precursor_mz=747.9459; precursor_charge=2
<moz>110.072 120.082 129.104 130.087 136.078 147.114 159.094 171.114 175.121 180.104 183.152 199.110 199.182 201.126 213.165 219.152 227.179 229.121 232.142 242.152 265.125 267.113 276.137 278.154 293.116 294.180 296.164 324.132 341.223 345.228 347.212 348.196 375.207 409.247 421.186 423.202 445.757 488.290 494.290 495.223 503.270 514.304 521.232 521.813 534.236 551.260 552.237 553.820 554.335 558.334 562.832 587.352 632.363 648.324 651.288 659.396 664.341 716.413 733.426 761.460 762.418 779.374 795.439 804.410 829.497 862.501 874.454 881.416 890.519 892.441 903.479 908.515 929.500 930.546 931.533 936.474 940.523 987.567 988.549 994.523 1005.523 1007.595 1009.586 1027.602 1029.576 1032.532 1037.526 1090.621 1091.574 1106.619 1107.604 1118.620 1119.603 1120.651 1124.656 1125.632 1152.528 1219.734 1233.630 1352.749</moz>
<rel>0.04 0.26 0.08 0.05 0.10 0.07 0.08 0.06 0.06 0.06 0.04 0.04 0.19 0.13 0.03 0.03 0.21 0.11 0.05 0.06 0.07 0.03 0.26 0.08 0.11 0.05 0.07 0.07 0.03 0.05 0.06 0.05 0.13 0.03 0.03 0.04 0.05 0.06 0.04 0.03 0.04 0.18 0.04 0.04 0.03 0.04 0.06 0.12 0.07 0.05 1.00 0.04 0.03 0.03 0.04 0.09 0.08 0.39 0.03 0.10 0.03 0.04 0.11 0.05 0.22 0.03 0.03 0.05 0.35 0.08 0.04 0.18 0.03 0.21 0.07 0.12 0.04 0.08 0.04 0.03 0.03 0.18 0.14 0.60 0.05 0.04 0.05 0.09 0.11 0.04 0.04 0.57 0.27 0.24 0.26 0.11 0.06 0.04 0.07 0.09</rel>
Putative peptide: GAFVLVLYDEIKK [tentative, 50%]; else GAFVLVLYDELKK [tentative, 50%]
Measured neutral mass: 1493.877 Da
Interpreted peaks for the leading candidate: imm(F) 120.082, y1-H2O 129.104, y1-NH3 130.087, imm(Y) 136.078, y1 147.114, b3 276.137, a4 347.212, b4 375.207, y7-H2O++ 445.757, b5 488.290, b6 587.352, y5 632.363, y6 795.439, y7-H2O 890.519, y7 908.515, y8 1007.595, y9 1120.651, y10 1219.734

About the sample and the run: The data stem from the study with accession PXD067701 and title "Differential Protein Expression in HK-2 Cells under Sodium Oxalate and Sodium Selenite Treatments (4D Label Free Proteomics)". The sample derives from Homo sapiens. Conditions of this sample: strain: HK-2; material: cells; treatment: sodium oxalate. Protease for the digest: trypsin. Spectra were recorded on Q Exactive using HCD fragmentation.